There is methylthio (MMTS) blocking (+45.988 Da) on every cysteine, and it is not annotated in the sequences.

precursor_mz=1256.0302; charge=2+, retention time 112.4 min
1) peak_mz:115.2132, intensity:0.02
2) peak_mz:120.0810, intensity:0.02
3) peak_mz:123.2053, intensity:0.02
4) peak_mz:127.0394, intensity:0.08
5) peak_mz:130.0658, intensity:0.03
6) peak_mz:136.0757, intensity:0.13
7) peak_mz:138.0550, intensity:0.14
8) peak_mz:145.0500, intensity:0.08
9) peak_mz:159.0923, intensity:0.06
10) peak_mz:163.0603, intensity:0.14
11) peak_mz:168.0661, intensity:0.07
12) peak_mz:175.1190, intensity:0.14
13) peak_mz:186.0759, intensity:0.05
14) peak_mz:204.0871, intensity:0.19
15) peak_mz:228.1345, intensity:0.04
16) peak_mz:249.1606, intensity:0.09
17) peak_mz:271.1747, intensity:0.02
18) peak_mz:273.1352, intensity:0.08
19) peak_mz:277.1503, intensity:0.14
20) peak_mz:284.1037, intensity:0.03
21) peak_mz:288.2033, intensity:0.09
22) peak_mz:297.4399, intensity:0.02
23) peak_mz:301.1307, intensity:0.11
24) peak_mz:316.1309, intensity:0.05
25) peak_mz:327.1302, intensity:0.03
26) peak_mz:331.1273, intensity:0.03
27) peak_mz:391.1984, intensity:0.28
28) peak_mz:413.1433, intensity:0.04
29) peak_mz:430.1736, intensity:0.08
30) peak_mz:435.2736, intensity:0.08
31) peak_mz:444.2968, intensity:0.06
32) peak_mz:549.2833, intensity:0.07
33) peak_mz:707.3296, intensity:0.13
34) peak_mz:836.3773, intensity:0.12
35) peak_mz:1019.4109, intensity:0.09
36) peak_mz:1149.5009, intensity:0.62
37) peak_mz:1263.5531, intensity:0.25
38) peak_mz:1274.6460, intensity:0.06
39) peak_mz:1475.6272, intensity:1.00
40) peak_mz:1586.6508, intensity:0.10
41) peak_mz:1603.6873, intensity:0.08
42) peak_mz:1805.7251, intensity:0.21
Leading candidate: YLNWESDQPDNPSEENCGVIR, probability 0.99
Mods: only the fixed ones
Error: -0.8 ppm
Bond coverage: 12 of 20
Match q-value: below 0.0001
Protein match: C-type mannose receptor 2 (MRC2, A0A8V0ZTV9)
Location: 542-562
Taxon: Gallus gallus
Observed mass: 2510.046 Da
Assigned peaks:
mz,ion
136.08,Y immonium
159.09,W immonium
175.12,y1
228.13,internal-LN
249.16,a2
271.17,y2-NH3
273.14,internal-NW-CO
277.15,b2
288.20,y2
301.13,internal-NW
316.13,internal-WE
327.13,internal-PDN
331.13,internal-SDQ
391.20,b3
430.17,internal-NWE
444.30,y4
707.33,y6
836.38,y7
1019.41,b8-NH3
1149.50,y10
1263.55,y11
1475.63,y13
1586.65,y14-NH3
1603.69,y14
1805.73,y16

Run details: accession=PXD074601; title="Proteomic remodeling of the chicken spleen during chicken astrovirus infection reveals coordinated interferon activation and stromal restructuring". This one is from Gallus gallus. Conditions of this sample: strain: specific-pathogen-free White Leghorn; material: spleen; time: 4 days post-infection. The sample was digested using trypsin. Data acquired on Q Exactive.